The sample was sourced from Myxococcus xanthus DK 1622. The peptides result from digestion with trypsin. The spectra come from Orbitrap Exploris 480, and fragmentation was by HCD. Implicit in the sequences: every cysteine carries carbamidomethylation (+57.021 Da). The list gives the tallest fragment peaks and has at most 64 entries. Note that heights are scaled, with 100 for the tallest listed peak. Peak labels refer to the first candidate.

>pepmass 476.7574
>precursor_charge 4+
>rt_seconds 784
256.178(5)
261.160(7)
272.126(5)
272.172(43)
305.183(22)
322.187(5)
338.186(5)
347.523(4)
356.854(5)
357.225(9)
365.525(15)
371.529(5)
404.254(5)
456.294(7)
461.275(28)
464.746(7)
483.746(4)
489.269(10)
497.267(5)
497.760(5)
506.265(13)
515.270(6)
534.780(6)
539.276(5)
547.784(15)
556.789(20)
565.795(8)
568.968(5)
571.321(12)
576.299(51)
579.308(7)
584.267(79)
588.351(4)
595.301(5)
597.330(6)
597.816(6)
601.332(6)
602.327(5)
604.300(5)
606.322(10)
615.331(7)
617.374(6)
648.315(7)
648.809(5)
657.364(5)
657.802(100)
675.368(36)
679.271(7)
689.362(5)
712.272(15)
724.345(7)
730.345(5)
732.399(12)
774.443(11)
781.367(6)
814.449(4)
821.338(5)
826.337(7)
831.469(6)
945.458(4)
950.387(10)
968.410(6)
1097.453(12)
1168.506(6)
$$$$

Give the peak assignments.
* 305.18 = y3
* 404.25 = y4
* 461.28 = y5
* 576.30 = y6
* 675.37 = y7
* 338.19 = y7++
* 774.44 = y8
* 256.18 = b2
* 357.23 = b3
* 456.29 = b4
* 571.32 = b5
* 814.45 = b7
* 464.75 = b8++
* 515.27 = b9++
* 565.80 = b10++
* 615.33 = b11++
* 657.36 = y7-H2O
* 506.27 = b9-H2O++
* 556.79 = b10-H2O++
* 606.32 = b11-H2O++
* 272.13 = VDG internal

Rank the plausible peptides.
- RVTVDKDNTTVVDGVGTK | high, 99%

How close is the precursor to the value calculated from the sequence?
The mass error is -0.3 ppm, as the calculated m/z is 476.7575.

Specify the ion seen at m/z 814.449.
The m/z 814.449 peak is b7, meaning the first 7 residues (RVTVDKD), charge 1+.